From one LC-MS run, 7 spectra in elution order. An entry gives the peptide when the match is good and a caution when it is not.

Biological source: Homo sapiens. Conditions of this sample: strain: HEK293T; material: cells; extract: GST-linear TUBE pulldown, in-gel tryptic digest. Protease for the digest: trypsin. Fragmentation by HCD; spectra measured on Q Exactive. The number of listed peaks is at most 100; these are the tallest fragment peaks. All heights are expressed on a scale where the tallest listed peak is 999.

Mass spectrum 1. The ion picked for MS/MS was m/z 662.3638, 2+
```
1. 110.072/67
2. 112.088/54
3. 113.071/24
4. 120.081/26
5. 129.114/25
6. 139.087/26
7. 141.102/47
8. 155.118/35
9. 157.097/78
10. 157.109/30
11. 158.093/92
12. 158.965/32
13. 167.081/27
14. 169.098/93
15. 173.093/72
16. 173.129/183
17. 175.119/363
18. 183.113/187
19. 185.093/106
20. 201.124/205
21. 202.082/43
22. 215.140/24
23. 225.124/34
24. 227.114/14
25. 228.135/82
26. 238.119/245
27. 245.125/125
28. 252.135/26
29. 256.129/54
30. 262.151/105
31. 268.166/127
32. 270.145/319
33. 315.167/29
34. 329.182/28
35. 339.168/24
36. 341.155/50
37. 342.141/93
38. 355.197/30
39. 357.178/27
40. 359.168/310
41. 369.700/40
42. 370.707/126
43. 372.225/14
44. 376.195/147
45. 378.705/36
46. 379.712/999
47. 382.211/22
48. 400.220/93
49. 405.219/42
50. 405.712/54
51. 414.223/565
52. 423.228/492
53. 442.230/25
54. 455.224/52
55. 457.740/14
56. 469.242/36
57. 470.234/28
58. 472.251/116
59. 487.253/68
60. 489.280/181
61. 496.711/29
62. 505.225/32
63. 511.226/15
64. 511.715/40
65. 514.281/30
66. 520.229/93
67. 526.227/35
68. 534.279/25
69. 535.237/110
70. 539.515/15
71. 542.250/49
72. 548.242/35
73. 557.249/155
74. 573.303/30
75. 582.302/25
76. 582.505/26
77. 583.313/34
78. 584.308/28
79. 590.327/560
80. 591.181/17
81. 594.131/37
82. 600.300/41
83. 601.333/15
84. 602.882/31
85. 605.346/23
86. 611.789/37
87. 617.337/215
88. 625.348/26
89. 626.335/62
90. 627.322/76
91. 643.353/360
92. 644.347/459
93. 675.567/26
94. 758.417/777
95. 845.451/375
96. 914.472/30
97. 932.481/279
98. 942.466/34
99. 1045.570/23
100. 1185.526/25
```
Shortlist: not identified

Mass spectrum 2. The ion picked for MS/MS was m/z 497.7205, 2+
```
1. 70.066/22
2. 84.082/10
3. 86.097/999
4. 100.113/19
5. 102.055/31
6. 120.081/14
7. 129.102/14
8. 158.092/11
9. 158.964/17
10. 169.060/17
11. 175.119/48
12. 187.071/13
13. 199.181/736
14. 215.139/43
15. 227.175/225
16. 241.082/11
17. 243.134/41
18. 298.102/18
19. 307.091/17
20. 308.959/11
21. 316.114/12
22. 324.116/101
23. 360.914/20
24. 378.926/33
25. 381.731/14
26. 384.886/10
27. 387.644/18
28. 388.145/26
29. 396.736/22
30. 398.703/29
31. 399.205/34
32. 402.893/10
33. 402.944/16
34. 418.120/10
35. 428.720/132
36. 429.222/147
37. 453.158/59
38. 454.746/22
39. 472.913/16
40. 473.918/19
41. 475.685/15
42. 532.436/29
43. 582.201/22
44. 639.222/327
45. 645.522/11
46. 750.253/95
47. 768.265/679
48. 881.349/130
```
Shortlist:
#1 LLEGEEC[+45.9877]R, probability 0.90
Peaks accounted for:
86.097 → immonium L/I
102.055 → immonium E
158.092 → y1-NH3+
169.060 → internal EG-H2O
175.119 → y1+
187.071 → internal EG
199.181 → a2+
215.139 → internal LE-CO
227.175 → b2+
243.134 → internal LE
298.102 → internal EGE-H2O
307.091 → y2-NH3+
316.114 → internal EGE
324.116 → y2+
453.158 → y3+
582.201 → y4+
639.222 → y5+
750.253 → y6-H2O+
768.265 → y6+
881.349 → y7+

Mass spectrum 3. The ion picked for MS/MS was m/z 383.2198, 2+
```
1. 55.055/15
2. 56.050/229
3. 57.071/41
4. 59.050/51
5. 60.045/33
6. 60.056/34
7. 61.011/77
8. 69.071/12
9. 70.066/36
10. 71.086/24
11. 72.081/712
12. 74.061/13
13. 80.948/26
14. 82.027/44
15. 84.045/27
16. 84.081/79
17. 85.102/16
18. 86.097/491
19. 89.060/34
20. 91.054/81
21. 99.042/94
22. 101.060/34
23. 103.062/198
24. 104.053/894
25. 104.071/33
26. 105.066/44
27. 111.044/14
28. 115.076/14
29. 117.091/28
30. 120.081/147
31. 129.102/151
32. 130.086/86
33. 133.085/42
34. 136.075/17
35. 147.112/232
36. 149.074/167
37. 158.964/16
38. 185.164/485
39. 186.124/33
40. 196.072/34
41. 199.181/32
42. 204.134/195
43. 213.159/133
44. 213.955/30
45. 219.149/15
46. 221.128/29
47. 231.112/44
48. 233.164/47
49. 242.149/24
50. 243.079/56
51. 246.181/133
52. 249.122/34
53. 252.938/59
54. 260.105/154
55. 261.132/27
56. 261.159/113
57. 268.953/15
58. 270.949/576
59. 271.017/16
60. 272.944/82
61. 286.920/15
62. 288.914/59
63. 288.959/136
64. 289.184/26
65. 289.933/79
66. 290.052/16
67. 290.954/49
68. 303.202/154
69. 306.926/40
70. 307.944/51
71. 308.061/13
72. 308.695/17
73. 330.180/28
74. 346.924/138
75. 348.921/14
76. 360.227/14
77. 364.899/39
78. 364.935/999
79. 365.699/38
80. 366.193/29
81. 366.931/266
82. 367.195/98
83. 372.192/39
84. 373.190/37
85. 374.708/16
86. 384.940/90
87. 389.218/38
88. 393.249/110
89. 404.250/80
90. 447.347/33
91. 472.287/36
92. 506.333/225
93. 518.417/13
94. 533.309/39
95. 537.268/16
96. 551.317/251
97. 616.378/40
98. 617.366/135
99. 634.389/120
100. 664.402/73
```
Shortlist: unknown

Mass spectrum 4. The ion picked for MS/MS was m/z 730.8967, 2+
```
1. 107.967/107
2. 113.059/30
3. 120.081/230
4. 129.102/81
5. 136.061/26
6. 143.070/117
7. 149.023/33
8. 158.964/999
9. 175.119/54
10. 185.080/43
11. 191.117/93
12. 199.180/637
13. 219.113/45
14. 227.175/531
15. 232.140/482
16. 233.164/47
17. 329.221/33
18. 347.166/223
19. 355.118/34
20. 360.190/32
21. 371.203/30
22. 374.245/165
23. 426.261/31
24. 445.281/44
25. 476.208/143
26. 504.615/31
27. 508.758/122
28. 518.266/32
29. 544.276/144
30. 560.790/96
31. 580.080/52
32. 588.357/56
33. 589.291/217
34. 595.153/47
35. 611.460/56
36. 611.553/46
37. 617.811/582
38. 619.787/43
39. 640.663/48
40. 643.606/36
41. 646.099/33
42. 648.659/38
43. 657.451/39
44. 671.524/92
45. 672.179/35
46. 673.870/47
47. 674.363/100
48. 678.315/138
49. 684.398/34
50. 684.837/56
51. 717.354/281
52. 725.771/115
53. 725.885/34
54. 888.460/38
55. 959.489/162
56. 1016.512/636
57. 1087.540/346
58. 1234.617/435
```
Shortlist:
#1 LIFAGK(+114.04)QLEDGR, probability 0.99
Chemical formula: C64H105N19O20 | Calculated mass: 1459.7783 Da
Peaks accounted for:
120.081 → immonium F
175.119 → y1+
191.117 → internal FA-CO
199.180 → a2+
219.113 → internal FA
227.175 → b2+
232.140 → y2+
347.166 → y3+
371.203 → internal K(+114.04)Q
374.245 → b3+
445.281 → b4+
476.208 → y4+
508.758 → y8++
544.276 → y9++
589.291 → y5+
617.811 → y10++
717.354 → y6+
959.489 → y7+
1016.512 → y8+
1087.540 → y9+
1234.617 → y10+

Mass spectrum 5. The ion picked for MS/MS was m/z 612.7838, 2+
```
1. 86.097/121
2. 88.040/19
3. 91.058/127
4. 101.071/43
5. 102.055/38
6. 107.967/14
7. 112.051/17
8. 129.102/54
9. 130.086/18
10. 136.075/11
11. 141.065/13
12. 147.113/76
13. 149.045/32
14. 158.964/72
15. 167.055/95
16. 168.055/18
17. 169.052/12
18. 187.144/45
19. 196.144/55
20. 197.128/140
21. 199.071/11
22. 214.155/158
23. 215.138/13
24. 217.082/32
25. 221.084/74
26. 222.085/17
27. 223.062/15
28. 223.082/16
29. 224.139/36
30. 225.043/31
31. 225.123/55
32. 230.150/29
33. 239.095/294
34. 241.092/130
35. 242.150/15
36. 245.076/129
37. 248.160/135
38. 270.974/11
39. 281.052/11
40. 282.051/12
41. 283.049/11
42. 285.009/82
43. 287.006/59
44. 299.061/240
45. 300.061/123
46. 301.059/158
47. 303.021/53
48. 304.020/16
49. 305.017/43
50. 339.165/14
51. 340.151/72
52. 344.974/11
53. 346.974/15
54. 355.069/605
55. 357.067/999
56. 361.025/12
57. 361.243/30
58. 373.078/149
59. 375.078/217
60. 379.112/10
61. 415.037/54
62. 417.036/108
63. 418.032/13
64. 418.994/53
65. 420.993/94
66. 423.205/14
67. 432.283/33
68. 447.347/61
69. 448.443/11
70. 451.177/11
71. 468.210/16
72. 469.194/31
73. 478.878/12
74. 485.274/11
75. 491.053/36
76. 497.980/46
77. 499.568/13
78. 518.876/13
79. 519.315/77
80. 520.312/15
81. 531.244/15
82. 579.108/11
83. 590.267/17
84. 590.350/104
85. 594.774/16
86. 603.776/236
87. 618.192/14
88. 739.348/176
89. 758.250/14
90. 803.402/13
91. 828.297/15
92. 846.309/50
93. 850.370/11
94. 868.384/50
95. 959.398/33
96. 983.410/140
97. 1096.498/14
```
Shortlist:
#1 QLDEC[+45.9877]ASAITK, probability 0.90
Protein: Structural maintenance of chromosomes protein 4 (SMC4, Q9NTJ3) | Protein positions: 912-922
Peaks accounted for:
86.097 → immonium L/I
88.040 → immonium D
101.071 → a1+
102.055 → immonium E
129.102 → y1-H2O+
130.086 → y1-NH3+
147.113 → y1+
214.155 → a2+
224.139 → b2-H2O+
225.123 → b2-NH3+
230.150 → y2-H2O+
242.150 → b2+
248.160 → y2+
339.165 → b3-H2O+
340.151 → b3-NH3+
361.243 → y3+
379.112 → internal C[+45.9877]ASA
432.283 → y4+
468.210 → b4-H2O+
469.194 → b4-NH3+
519.315 → y5+
590.350 → y6+
603.776 → parent-H2O++
618.192 → b5-NH3+
739.348 → y7+
846.309 → b8-H2O+
850.370 → y8-H2O+
868.384 → y8+
959.398 → b9-H2O+
983.410 → y9+
1096.498 → y10+

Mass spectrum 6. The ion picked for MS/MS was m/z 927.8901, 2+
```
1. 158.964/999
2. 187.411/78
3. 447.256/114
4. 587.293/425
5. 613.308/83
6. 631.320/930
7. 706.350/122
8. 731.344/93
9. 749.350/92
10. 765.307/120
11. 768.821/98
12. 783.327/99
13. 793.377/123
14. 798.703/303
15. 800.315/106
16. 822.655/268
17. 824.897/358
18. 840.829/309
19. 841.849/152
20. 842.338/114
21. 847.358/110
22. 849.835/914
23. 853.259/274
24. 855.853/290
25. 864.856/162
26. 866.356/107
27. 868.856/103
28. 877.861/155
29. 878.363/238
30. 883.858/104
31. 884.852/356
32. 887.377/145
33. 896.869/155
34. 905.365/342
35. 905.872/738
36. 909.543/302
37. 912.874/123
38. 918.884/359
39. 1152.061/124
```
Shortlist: unidentified

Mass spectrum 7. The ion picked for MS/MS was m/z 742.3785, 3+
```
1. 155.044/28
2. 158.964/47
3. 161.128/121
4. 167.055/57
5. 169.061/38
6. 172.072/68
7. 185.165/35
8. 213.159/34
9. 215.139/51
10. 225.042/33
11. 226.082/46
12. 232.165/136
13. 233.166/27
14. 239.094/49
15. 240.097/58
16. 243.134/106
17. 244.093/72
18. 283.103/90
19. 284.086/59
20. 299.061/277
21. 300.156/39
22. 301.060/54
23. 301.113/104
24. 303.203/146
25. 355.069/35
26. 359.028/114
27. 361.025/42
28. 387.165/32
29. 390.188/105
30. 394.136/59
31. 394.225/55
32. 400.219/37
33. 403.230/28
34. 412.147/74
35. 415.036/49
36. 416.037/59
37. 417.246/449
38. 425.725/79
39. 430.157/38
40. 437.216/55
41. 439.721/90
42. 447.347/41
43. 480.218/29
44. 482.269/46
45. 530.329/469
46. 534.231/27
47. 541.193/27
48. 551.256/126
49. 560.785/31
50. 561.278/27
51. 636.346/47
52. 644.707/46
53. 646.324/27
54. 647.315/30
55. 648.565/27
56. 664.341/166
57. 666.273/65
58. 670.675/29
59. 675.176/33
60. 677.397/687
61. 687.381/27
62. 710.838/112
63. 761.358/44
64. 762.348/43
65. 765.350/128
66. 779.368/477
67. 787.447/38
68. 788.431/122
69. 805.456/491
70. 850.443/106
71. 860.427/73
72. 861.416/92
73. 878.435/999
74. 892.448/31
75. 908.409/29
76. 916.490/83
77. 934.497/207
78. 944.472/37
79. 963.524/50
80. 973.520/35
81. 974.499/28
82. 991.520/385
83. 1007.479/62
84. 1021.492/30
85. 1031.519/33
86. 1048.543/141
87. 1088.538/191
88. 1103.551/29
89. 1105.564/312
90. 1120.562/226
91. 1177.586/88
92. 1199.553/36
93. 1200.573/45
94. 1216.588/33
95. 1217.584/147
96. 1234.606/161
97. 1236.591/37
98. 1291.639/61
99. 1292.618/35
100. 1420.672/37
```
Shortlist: no reliable match